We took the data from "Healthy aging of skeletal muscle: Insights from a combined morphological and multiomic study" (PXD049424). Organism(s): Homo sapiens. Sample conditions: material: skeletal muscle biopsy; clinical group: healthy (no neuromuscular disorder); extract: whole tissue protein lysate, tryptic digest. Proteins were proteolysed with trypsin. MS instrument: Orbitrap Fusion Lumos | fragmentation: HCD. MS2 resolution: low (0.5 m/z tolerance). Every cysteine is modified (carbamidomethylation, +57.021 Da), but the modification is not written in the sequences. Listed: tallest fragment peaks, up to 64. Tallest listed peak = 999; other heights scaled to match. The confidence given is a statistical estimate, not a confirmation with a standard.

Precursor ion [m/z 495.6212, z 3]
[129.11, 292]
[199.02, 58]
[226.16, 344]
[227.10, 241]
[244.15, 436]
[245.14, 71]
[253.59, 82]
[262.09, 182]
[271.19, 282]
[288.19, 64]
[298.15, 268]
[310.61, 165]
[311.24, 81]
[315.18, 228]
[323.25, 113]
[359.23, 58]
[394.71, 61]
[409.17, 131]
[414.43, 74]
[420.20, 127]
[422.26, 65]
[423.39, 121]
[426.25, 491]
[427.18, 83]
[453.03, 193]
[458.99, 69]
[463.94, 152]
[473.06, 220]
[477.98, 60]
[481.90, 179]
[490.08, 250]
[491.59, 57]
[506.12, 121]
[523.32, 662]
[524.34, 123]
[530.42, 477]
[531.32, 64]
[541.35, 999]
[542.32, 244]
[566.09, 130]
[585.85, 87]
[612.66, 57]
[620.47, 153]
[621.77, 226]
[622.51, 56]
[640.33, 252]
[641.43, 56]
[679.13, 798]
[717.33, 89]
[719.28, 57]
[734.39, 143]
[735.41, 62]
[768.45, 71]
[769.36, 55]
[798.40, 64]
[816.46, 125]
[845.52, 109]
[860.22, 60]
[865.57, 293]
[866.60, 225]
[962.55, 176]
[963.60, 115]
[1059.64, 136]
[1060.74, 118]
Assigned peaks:
mz,ion
244.15,y2 +PK
315.18,y3 +A
541.35,y5 +PE
271.19,y5++
640.33,y6 +V
768.45,y7 +K
865.57,y8 +P
962.55,y9 +P
481.90,y9++
1059.64,y10 +P
530.42,y10++
566.09,y11++ +A
679.13,y13++ +PE
453.03,y13+++
226.16,b2 +KP
426.25,b4 +EA
523.32,b5 +P
620.47,b6 +P
310.61,b6++
717.33,b7 +P
359.23,b7++
845.52,b8 +K
423.39,b8++
585.85,b11++ +VPE
129.11,y1-H2O
298.15,y3-NH3
409.17,b4-NH3
463.94,b9-H2O++
473.06,b9++ or y9-H2O++
427.18,b4 isotope
524.34,b5 isotope
542.32,y5 isotope
641.43,y6 isotope
963.60,y9 isotope
Plausible peptides:
#1 KPEAPPPKVPEAPK - secure, 99%
Modified residues: none
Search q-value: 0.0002
Protein match: Titin (TTN, Q8WZ42)
Position in protein: 11444-11457
Organism: Homo sapiens
Precursor neutral mass: 1483.842 Da